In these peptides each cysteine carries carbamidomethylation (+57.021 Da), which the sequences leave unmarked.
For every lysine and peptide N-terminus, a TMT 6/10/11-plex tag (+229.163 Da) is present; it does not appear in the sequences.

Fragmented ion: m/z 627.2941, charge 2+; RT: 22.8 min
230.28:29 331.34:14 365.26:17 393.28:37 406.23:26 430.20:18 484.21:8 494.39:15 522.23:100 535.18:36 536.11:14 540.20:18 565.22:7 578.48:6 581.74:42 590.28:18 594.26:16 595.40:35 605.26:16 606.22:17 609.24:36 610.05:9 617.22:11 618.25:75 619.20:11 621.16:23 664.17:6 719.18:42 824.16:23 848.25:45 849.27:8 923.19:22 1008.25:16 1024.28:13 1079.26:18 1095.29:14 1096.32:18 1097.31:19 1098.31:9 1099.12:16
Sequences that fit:
1. TVCEECAR - 99%
Mods: only the fixed ones; Calculated mass: 1252.5743 Da; Backbone bonds with an ion: 7 of 7; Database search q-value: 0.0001; Protein match: E3 ubiquitin-protein ligase MIB2 (Mib2, Q8R516); Observed mass: 1252.574 Da; Residues the ladder does not order: none
Fragment matches:
230.28 29 ?
331.34 14 ?
365.26 17 ?
393.28 37 ?
406.23 26 y3
430.20 18 b2
484.21 8 ?
494.39 15 ?
522.23 100 ?
535.18 36 y4
536.11 14 y4 M+1
540.20 18 ?
565.22 7 ?
578.48 6 ?
581.74 42 ?
590.28 18 b3
594.26 16 ?
595.40 35 ?
605.26 16 ?
606.22 17 ?
609.24 36 ?
610.05 9 ?
617.22 11 ?
618.25 75 parent-H2O++
619.20 11 ?
621.16 23 ?
664.17 6 y5
719.18 42 b4
824.16 23 y6
848.25 45 b5
849.27 8 b5 M+1
923.19 22 y7
1008.25 16 b6
1024.28 13 ?
1079.26 18 b7
1095.29 14 ?
1096.32 18 ?
1097.31 19 ?
1098.31 9 ?
1099.12 16 ?

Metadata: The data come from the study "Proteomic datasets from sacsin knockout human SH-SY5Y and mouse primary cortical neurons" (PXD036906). Taxon: Mus musculus. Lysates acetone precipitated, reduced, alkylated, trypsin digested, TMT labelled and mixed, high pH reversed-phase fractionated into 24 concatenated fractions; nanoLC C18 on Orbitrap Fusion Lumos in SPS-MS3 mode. Proteins were digested with trypsin. Fragmentation by CID. Expect fragment mass errors of up to 0.5 m/z.